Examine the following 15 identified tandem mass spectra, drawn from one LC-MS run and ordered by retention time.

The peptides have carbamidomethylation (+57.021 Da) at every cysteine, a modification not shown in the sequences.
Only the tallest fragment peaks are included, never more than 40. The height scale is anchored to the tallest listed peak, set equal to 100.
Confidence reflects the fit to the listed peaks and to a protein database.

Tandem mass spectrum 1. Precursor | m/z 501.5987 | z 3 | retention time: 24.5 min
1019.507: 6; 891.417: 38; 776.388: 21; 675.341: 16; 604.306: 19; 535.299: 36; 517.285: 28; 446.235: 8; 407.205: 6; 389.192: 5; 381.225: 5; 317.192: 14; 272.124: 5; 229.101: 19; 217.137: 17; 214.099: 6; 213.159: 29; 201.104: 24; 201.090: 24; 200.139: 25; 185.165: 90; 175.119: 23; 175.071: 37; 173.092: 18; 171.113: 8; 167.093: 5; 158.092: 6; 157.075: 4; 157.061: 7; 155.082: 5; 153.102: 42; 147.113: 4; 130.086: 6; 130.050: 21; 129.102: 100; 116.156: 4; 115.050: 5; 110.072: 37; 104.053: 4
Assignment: IVAEAKDTASAEAAR, 99%
Precursor error: +0.4 ppm; Observed mass: 1501.774 Da
Annotation:
1019.507: 6 = y10; 891.417: 38 = y9; 776.388: 21 = y8; 675.341: 16 = y7; 604.306: 19 = y6; 535.299: 36 = ?; 517.285: 28 = ?; 446.235: 8 = y4; 407.205: 6 = y12^3; 389.192: 5 = ?; 381.225: 5 = ?; 317.192: 14 = y3; 272.124: 5 = int(AEA); 229.101: 19 = ?; 217.137: 17 = ?; 214.099: 6 = ?; 213.159: 29 = b2; 201.104: 24 = ?; 201.090: 24 = ?; 200.139: 25 = ?; 185.165: 90 = a2; 175.119: 23 = y1; 175.071: 37 = ?; 173.092: 18 = ?; 171.113: 8 = ?; 167.093: 5 = ?; 158.092: 6 = y1-NH3; 157.075: 4 = ?; 157.061: 7 = ?; 155.082: 5 = ?; 153.102: 42 = ?; 147.113: 4 = ?; 130.086: 6 = ?; 130.050: 21 = ?; 129.102: 100 = ?; 116.156: 4 = ?; 115.050: 5 = ?; 110.072: 37 = ?; 104.053: 4 = ?

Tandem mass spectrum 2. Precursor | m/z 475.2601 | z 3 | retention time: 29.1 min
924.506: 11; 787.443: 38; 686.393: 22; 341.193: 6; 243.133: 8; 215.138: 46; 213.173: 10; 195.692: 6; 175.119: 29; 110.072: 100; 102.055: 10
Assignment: LEGTVHTAAQQIR, 90%
Precursor error: +0.4 ppm; Observed mass: 1422.758 Da
Annotation:
924.506: 11 = y8; 787.443: 38 = y7; 686.393: 22 = y6; 341.193: 6 = ?; 243.133: 8 = b2; 215.138: 46 = a2; 213.173: 10 = ?; 195.692: 6 = ?; 175.119: 29 = y1; 110.072: 100 = imm(H); 102.055: 10 = imm(E)

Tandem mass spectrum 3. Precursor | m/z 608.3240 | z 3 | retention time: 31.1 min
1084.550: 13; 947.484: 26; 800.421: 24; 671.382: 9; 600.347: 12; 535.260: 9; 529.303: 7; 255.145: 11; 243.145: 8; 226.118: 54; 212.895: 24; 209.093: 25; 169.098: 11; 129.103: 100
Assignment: VNKPQTAHFEAAGVTPR, 90%
Precursor error: +0.9 ppm; Observed mass: 1821.950 Da
Annotation:
1084.550: 13 = y10; 947.484: 26 = y9; 800.421: 24 = y8; 671.382: 9 = y7; 600.347: 12 = y6; 535.260: 9 = int(PQTAH); 529.303: 7 = y5; 255.145: 11 = y2-NH3; 243.145: 8 = ?; 226.118: 54 = ?; 212.895: 24 = ?; 209.093: 25 = ?; 169.098: 11 = ?; 129.103: 100 = ?

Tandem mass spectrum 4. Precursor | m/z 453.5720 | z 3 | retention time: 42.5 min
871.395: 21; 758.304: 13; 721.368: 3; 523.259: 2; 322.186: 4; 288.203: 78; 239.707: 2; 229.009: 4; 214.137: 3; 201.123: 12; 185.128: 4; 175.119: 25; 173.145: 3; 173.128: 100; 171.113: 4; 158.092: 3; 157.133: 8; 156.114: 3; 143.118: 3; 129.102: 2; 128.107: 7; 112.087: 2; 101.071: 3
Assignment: SLLGQEGRDDLR, 90%
Precursor error: -0.6 ppm; Observed mass: 1357.694 Da
Annotation:
871.395: 21 = ?; 758.304: 13 = ?; 721.368: 3 = ?; 523.259: 2 = y9^2; 322.186: 4 = ?; 288.203: 78 = y2; 239.707: 2 = ?; 229.009: 4 = ?; 214.137: 3 = ?; 201.123: 12 = b2; 185.128: 4 = ?; 175.119: 25 = y1; 173.145: 3 = ?; 173.128: 100 = a2; 171.113: 4 = int(LG); 158.092: 3 = y1-NH3; 157.133: 8 = ?; 156.114: 3 = ?; 143.118: 3 = int(LG-CO); 129.102: 2 = ?; 128.107: 7 = ?; 112.087: 2 = imm(R-NH3); 101.071: 3 = imm(Q)

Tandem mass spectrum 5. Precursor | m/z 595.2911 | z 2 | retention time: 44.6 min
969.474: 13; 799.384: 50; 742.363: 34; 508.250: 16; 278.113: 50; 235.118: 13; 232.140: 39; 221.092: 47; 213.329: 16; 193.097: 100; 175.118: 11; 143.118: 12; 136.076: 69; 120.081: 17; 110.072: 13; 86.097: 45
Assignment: GYGLGPHFEGR, 99%
Precursor error: +0.0 ppm; Observed mass: 1188.568 Da
Annotation:
969.474: 13 = ?; 799.384: 50 = y7; 742.363: 34 = y6; 508.250: 16 = y4; 278.113: 50 = b3; 235.118: 13 = int(PH); 232.140: 39 = y2; 221.092: 47 = b2; 213.329: 16 = ?; 193.097: 100 = a2; 175.118: 11 = y1; 143.118: 12 = ?; 136.076: 69 = imm(Y); 120.081: 17 = imm(F); 110.072: 13 = imm(H); 86.097: 45 = imm(L/I)

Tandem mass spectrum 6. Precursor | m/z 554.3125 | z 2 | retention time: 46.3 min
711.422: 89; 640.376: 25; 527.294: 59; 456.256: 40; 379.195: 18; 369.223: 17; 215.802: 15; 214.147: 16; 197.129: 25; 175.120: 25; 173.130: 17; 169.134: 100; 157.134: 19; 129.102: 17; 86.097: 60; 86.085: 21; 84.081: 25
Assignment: EAPVALASPPR, 99%
Precursor error: +1.8 ppm; Observed mass: 1106.610 Da
Annotation:
711.422: 89 = y7; 640.376: 25 = y6; 527.294: 59 = y5; 456.256: 40 = y4; 379.195: 18 = b4-H2O; 369.223: 17 = y3; 215.802: 15 = ?; 214.147: 16 = ?; 197.129: 25 = int(PV); 175.120: 25 = y1; 173.130: 17 = ?; 169.134: 100 = int(PV-CO); 157.134: 19 = ?; 129.102: 17 = ?; 86.097: 60 = imm(L/I); 86.085: 21 = ?; 84.081: 25 = ?

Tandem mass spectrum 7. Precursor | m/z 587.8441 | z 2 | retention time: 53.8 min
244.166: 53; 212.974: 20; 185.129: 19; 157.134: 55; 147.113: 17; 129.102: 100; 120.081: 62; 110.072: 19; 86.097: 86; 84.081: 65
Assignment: ALAKLDAFTPK, 90%
Precursor error: -1.8 ppm; Observed mass: 1173.674 Da
Annotation:
244.166: 53 = y2; 212.974: 20 = ?; 185.129: 19 = b2; 157.134: 55 = a2; 147.113: 17 = y1; 129.102: 100 = y1-H2O; 120.081: 62 = imm(F); 110.072: 19 = ?; 86.097: 86 = imm(L/I); 84.081: 65 = imm(K-NH3)

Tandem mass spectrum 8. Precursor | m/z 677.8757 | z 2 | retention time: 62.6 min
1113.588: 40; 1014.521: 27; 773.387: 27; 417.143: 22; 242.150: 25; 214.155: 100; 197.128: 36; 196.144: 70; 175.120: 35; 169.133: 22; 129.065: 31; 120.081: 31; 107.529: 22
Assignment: QIVGALANEGGLGR, 90%
Precursor error: +0.3 ppm; Observed mass: 1353.737 Da
Annotation:
1113.588: 40 = y12; 1014.521: 27 = y11; 773.387: 27 = y8; 417.143: 22 = ?; 242.150: 25 = b2; 214.155: 100 = a2; 197.128: 36 = ?; 196.144: 70 = ?; 175.120: 35 = y1; 169.133: 22 = ?; 129.065: 31 = int(GA); 120.081: 31 = ?; 107.529: 22 = ?

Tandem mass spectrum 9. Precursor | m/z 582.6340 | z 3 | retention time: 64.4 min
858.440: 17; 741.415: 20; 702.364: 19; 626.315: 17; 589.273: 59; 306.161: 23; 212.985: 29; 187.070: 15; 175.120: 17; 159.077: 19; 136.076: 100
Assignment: TREGVTVDSVLGPEMR, 90%
Precursor error: +1.4 ppm; Observed mass: 1744.880 Da
Annotation:
858.440: 17 = b8; 741.415: 20 = ?; 702.364: 19 = y6; 626.315: 17 = ?; 589.273: 59 = y5; 306.161: 23 = y2; 212.985: 29 = ?; 187.070: 15 = int(EG); 175.120: 17 = y1; 159.077: 19 = int(EG-CO); 136.076: 100 = ?

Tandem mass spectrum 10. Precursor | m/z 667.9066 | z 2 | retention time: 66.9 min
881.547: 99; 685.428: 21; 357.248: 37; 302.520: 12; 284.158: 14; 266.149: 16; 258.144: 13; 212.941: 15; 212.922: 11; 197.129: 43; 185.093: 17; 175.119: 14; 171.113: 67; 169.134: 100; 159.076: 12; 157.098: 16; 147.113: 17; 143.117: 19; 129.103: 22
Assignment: VASPVPVTVGAPIK, 90%
Precursor error: +1.3 ppm; Observed mass: 1333.799 Da
Annotation:
881.547: 99 = y9; 685.428: 21 = y7; 357.248: 37 = y3; 302.520: 12 = ?; 284.158: 14 = int(SPV); 266.149: 16 = int(SPV-H2O); 258.144: 13 = b3; 212.941: 15 = ?; 212.922: 11 = ?; 197.129: 43 = int(PV); 185.093: 17 = int(SP); 175.119: 14 = ?; 171.113: 67 = b2; 169.134: 100 = int(PV-CO); 159.076: 12 = int(AS); 157.098: 16 = int(VG); 147.113: 17 = y1; 143.117: 19 = a2; 129.103: 22 = y1-H2O

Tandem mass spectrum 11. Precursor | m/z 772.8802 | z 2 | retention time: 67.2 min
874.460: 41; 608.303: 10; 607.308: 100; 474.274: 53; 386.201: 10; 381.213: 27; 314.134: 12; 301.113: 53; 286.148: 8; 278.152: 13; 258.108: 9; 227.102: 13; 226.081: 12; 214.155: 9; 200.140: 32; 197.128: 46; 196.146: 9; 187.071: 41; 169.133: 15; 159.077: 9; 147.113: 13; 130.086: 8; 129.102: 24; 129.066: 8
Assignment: GENIQEPGIPESFK, 90%
Precursor error: -3.9 ppm; Observed mass: 1543.746 Da
Annotation:
874.460: 41 = y8; 608.303: 10 = ?; 607.308: 100 = y5; 474.274: 53 = ?; 386.201: 10 = ?; 381.213: 27 = y3; 314.134: 12 = int(PES); 301.113: 53 = b3; 286.148: 8 = ?; 278.152: 13 = ?; 258.108: 9 = int(QE); 227.102: 13 = int(EP); 226.081: 12 = ?; 214.155: 9 = ?; 200.140: 32 = ?; 197.128: 46 = ?; 196.146: 9 = ?; 187.071: 41 = b2; 169.133: 15 = ?; 159.077: 9 = a2; 147.113: 13 = y1; 130.086: 8 = y1-NH3; 129.102: 24 = y1-H2O; 129.066: 8 = ?

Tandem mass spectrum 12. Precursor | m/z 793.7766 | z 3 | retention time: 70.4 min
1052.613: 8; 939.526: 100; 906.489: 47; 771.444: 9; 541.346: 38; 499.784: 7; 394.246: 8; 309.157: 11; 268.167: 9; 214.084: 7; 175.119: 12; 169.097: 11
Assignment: LARPAGPQDPGPGLLPATEPAVVR, 90%
Precursor error: +0.4 ppm; Observed mass: 2378.308 Da
Annotation:
1052.613: 8 = y10; 939.526: 100 = y9; 906.489: 47 = b9; 771.444: 9 = y7; 541.346: 38 = y5; 499.784: 7 = ?; 394.246: 8 = ?; 309.157: 11 = int(PGPG); 268.167: 9 = int(PGL); 214.084: 7 = ?; 175.119: 12 = y1; 169.097: 11 = int(PA)

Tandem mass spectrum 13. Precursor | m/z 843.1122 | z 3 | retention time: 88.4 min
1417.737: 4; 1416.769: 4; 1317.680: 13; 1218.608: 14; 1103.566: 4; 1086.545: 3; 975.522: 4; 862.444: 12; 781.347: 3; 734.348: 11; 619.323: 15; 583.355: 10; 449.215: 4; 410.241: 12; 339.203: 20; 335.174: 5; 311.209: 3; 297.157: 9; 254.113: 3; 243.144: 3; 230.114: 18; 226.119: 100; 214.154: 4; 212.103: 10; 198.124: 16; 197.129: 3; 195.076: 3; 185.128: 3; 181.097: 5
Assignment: ATAPQIATQTQVVDQLKDGLNGMK, 90%
Precursor error: +1.4 ppm; Observed mass: 2526.315 Da
Annotation:
1417.737: 4 = ?; 1416.769: 4 = y13; 1317.680: 13 = y12; 1218.608: 14 = y11; 1103.566: 4 = y10; 1086.545: 3 = y10-NH3; 975.522: 4 = y9; 862.444: 12 = y8; 781.347: 3 = ?; 734.348: 11 = y7; 619.323: 15 = y6; 583.355: 10 = ?; 449.215: 4 = y4; 410.241: 12 = int(APQI); 339.203: 20 = int(PQI); 335.174: 5 = y3; 311.209: 3 = ?; 297.157: 9 = int(APQ); 254.113: 3 = ?; 243.144: 3 = ?; 230.114: 18 = int(TQ); 226.119: 100 = b3-H2O; 214.154: 4 = ?; 212.103: 10 = int(TQ-H2O); 198.124: 16 = ?; 197.129: 3 = ?; 195.076: 3 = ?; 185.128: 3 = int(IA); 181.097: 5 = ?

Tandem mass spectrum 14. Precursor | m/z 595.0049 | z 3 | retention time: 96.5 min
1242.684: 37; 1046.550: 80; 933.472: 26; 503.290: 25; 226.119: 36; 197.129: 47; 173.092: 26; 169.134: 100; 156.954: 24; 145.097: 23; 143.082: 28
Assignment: AATALLPVLDDLSRAEK, 90%
Precursor error: +2.3 ppm; Observed mass: 1781.993 Da
Annotation:
1242.684: 37 = y11; 1046.550: 80 = y9; 933.472: 26 = y8; 503.290: 25 = y4; 226.119: 36 = b3-H2O; 197.129: 47 = int(PV); 173.092: 26 = int(AT); 169.134: 100 = int(PV-CO); 156.954: 24 = ?; 145.097: 23 = int(AT-CO); 143.082: 28 = b2

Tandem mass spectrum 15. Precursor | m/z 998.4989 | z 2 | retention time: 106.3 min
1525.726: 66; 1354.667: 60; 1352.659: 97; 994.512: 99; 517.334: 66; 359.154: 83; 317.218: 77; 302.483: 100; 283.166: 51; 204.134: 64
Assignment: LDSGVTAGDSVSGAFDSLLGK, 90%
Precursor error: +1.8 ppm; Observed mass: 1994.983 Da
Annotation:
1525.726: 66 = ?; 1354.667: 60 = ?; 1352.659: 97 = y14; 994.512: 99 = y10; 517.334: 66 = y5; 359.154: 83 = int(DSGV); 317.218: 77 = y3; 302.483: 100 = ?; 283.166: 51 = ?; 204.134: 64 = y2

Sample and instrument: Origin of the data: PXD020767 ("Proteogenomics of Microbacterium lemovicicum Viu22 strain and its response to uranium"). Organism(s): Microbacterium sp. LEw-1055. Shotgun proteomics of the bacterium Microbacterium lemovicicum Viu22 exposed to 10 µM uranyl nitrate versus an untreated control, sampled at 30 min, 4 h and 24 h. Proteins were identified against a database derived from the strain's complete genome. Conditions of this sample: strain: Viu22. Digestion was done with trypsin. Mass spectrometer used: Q Exactive HF.